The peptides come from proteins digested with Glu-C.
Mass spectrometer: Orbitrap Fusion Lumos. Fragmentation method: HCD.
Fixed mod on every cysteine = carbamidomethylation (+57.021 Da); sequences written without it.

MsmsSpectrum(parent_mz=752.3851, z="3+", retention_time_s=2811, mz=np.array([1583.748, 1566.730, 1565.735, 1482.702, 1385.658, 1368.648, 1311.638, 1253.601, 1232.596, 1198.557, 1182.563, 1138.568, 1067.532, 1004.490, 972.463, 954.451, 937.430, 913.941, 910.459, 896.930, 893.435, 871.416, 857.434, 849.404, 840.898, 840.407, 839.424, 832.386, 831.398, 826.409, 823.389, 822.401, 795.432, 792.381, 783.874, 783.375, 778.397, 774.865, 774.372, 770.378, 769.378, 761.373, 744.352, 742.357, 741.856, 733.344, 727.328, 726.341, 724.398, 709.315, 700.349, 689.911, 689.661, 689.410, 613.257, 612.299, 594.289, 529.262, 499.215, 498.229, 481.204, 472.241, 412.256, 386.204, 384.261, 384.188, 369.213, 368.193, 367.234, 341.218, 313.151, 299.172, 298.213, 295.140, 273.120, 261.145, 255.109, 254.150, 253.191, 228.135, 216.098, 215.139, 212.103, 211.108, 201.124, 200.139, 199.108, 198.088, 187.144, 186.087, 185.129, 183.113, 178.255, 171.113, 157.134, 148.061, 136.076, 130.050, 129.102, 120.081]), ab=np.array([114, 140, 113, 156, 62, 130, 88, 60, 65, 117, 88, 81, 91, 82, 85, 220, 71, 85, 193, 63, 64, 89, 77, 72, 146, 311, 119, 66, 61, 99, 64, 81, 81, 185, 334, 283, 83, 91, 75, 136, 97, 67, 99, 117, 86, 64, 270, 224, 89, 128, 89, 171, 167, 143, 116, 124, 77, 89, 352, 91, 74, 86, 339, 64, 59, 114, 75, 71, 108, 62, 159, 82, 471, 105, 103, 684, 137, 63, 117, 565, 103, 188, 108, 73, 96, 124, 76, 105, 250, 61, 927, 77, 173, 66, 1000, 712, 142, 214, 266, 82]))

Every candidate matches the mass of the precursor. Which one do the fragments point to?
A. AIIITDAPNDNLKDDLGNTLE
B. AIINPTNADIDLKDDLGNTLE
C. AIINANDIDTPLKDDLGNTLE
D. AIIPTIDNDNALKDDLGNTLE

Answer: B, AIINPTNADIDLKDDLGNTLE.

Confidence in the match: 99%
Labelled peaks:
ion	m/z
y1-H2O	130.050
y1	148.061
a2	157.134
b2	185.129
internal-GNT-H2O	255.109
y2	261.145
internal-GNT	273.120
internal-NPT-H2O	295.140
b3	298.213
internal-NPT	313.151
internal-IIN	341.218
internal-PTNA	384.188
a4	384.261
internal-LGNT	386.204
b4	412.256
internal-DLKD	472.241
internal-PTNAD	499.215
internal-PTNADI	612.299
b7	724.398
y7	761.373
b8	795.432
b9-NH3	893.435
b9	910.459
y17-NH3^2+	913.941
y9	1004.490
b11	1138.568
y11	1232.596